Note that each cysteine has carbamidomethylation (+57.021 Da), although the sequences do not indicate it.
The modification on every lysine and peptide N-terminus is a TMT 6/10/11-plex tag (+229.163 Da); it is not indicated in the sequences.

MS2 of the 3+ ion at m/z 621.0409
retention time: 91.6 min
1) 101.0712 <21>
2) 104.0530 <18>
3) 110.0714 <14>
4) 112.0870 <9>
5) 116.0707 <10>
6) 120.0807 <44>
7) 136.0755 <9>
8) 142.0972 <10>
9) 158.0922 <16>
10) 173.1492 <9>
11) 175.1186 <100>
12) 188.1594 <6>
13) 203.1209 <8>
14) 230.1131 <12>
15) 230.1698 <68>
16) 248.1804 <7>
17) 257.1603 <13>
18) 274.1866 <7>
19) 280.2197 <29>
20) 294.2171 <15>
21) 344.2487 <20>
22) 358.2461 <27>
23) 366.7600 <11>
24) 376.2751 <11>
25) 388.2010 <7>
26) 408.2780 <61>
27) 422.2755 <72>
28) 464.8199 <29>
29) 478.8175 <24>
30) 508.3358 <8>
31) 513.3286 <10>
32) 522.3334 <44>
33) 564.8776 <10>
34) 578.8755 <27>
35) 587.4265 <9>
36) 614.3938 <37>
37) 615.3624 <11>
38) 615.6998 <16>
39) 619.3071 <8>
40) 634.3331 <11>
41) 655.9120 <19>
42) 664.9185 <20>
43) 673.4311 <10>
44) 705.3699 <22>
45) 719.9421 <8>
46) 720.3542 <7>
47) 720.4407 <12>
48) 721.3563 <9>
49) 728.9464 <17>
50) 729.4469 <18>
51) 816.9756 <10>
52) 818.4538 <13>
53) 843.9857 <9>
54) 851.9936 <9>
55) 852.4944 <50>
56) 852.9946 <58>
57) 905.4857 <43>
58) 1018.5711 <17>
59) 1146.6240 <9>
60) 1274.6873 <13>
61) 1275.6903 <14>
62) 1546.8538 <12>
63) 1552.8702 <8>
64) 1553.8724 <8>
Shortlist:
1) KQQISLATQMVR (prob. 0.99)
Molecular formula: C75[13C]8H147N21[15N]2O22S; Theoretical neutral mass: 1860.1021 Da; Precursor error: -0.7 ppm; Intensity explained: 62%; Bonds covered: 11 of 11; Protein match: T-complex protein 1 subunit epsilon (Cct5, P80316); Species: Mus musculus; Observed mass: 1860.101 Da
Peak annotations:
1) 101.0712 <21> "imm(Q)"
2) 104.0530 <18> "imm(M)"
3) 110.0714 <14> "?"
4) 112.0870 <9> "imm(R-NH3)"
5) 116.0707 <10> "?"
6) 120.0807 <44> "?"
7) 136.0755 <9> "?"
8) 142.0972 <10> "?"
9) 158.0922 <16> "y1-NH3"
10) 173.1492 <9> "?"
11) 175.1186 <100> "y1"
12) 188.1594 <6> "?"
13) 203.1209 <8> "?"
14) 230.1131 <12> "int TQ"
15) 230.1698 <68> "cleaved tag"
16) 248.1804 <7> "?"
17) 257.1603 <13> "y2-NH3"
18) 274.1866 <7> "y2"
19) 280.2197 <29> "?"
20) 294.2171 <15> "b1++"
21) 344.2487 <20> "?"
22) 358.2461 <27> "b2++"
23) 366.7600 <11> "?"
24) 376.2751 <11> "?"
25) 388.2010 <7> "y3-NH3"
26) 408.2780 <61> "?"
27) 422.2755 <72> "b3++"
28) 464.8199 <29> "?"
29) 478.8175 <24> "b4++"
30) 508.3358 <8> "?"
31) 513.3286 <10> "b5-H2O++"
32) 522.3334 <44> "b5++"
33) 564.8776 <10> "?"
34) 578.8755 <27> "b6++"
35) 587.4265 <9> "b1"
36) 614.3938 <37> "b7++"
37) 615.3624 <11> "parent-NH3+++"
38) 615.6998 <16> "parent-NH3+++ isotope"
39) 619.3071 <8> "?"
40) 634.3331 <11> "y5"
41) 655.9120 <19> "b8-H2O++"
42) 664.9185 <20> "b8++"
43) 673.4311 <10> "?"
44) 705.3699 <22> "y6"
45) 719.9421 <8> "b9-H2O++"
46) 720.3542 <7> "?"
47) 720.4407 <12> "b9-NH3++"
48) 721.3563 <9> "?"
49) 728.9464 <17> "b9++"
50) 729.4469 <18> "b9++ isotope"
51) 816.9756 <10> "?"
52) 818.4538 <13> "y7"
53) 843.9857 <9> "?"
54) 851.9936 <9> "?"
55) 852.4944 <50> "?"
56) 852.9946 <58> "?"
57) 905.4857 <43> "y8"
58) 1018.5711 <17> "y9"
59) 1146.6240 <9> "y10"
60) 1274.6873 <13> "y11"
61) 1275.6903 <14> "y11 isotope"
62) 1546.8538 <12> "?"
63) 1552.8702 <8> "?"
64) 1553.8724 <8> "?"

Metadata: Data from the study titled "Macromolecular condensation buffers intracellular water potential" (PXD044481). The material is from Mus musculus. Experimental condition: material: primary lung fibroblasts; tmt channels: control, hypoosmotic, hyperosmotic, low temperature, high temperature (duplicates) mixed in one run. The peptides come from proteins digested with trypsin. Measured on Q Exactive (HCD).